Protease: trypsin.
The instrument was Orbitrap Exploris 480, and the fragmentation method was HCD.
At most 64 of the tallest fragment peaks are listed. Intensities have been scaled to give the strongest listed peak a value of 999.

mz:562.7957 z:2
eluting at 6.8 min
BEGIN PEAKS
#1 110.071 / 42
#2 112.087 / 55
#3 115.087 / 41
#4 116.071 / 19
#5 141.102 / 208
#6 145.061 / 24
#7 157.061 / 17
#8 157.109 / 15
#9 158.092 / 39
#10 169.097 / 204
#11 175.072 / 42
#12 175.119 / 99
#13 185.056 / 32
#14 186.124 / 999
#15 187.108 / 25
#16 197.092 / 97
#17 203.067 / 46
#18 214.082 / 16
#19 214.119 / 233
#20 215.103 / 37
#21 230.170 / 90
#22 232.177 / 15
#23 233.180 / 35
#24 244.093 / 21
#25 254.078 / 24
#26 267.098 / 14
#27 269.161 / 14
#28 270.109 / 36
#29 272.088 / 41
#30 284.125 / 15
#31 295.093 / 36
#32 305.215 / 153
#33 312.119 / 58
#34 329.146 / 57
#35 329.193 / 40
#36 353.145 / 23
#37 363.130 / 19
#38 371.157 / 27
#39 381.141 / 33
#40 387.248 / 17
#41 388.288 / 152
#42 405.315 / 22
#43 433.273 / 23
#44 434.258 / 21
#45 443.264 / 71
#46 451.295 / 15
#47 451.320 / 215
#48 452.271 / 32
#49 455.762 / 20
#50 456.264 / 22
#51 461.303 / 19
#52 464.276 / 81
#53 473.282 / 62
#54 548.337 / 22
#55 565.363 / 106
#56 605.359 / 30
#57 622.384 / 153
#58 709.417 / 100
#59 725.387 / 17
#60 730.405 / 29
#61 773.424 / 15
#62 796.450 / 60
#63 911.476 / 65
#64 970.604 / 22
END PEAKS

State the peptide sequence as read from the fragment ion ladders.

Precursor m/z = 562.7957, charge = 2+, neutral mass = 1123.577 Da.

y ladder, starting at 19.018 for water plus a proton, read from the C-terminus:
y1 451.320: +432.302 = K(+304.21)
y2 565.363: +114.043 = N
y3 622.384: +57.021 = G
y4 709.417: +87.033 = S
y5 796.450: +87.033 = S
y6 911.476: +115.026 = D
Subtracting the last y ion from MH+: 213.11 = a gap that may be G + R, or N + V (this step gives no order)

b ladder as read from the N-terminus, with a proton (1.007) as the base:
b2 214.119: +213.112 = a gap that may be G + R, or N + V (this step gives no order)
b3 329.146: +115.027 = D

Reading, N- to C-terminus: {213.112}DSSGNK(+304.21) (unresolved stretches are given as masses).

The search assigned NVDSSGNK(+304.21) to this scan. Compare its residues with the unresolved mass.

Gap 213.112 -> NV (213.111)
The whole peptide comes to 1123.579 Da, against 1123.577 measured.

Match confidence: 0.99
Fragment annotation:
186.124 a2
214.119 b2
451.320 y1
305.215 tag ion
622.384 y3
565.363 y2
709.417 y4
197.092 b2-17
911.476 y6
796.450 y5
312.119 b3-17
329.146 b3
203.067 int(DS)
175.072 int(SS)
215.103 int(VD)
185.056 int(DS-18)
605.359 y3-17
187.108 int(VD-28)
145.061 int(SG)
548.337 y2-17
157.061 int(SS-18)